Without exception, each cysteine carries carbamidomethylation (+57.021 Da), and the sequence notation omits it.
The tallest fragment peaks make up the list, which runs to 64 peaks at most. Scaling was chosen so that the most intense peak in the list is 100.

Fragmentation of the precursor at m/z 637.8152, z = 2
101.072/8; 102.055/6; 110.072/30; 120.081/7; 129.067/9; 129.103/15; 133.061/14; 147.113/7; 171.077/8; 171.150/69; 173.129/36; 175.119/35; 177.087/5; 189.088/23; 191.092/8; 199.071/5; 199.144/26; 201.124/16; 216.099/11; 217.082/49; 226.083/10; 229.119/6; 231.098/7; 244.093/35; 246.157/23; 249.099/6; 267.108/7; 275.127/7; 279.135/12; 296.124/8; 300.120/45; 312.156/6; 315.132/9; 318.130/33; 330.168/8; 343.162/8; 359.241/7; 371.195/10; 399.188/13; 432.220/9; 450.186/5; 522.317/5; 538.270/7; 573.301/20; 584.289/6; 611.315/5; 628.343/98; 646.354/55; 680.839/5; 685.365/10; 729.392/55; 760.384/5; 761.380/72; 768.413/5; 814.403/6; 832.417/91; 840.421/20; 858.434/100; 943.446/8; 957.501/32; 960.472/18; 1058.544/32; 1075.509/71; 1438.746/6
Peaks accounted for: y8 at 858.434, y6 at 628.343, y7 at 729.392, b2 at 217.082, b3-H2O at 300.120, int TV-CO at 173.129, y1 at 175.119, b3 at 318.130, y10 at 1058.544, y9 at 957.501, a2 at 189.088, y2 at 246.157, y8-H2O at 840.421, int TV at 201.124, b4-H2O at 399.188, y4 at 432.220, int ETV at 330.168, int ET at 231.098, imm E at 102.055, int VE at 229.119, int ETV-H2O at 312.156, b2-H2O at 199.071, y6-NH3 at 611.315
Peptide candidates:
1. SETVETPVGEAR	0.99
Mods: none | Error: +0.7 ppm | Bonds covered: 8 of 11 | Protein match: Alpha/beta hydrolase family protein (SRIMR7_13405, A0ABY3Z0S3) | Protein positions: 2-13 | Species: Streptomyces rimosus

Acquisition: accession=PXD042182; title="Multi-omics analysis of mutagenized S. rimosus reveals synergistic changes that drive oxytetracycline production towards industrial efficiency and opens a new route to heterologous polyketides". The material is from Streptomyces rimosus subsp. rimosus. Glass-bead lysis in ammonium bicarbonate, trifluoroethanol, DTT/iodoacetamide, trypsin digestion, SepPak cleanup; nanoLC C18 67 min gradient on Q Exactive Plus, data-dependent top 10 HCD; MaxQuant label-free quantification. Sample details: material: cells. The peptides result from digestion with trypsin. Fragment m/z values are singly charged equivalents where a charge could be assigned, and as recorded otherwise.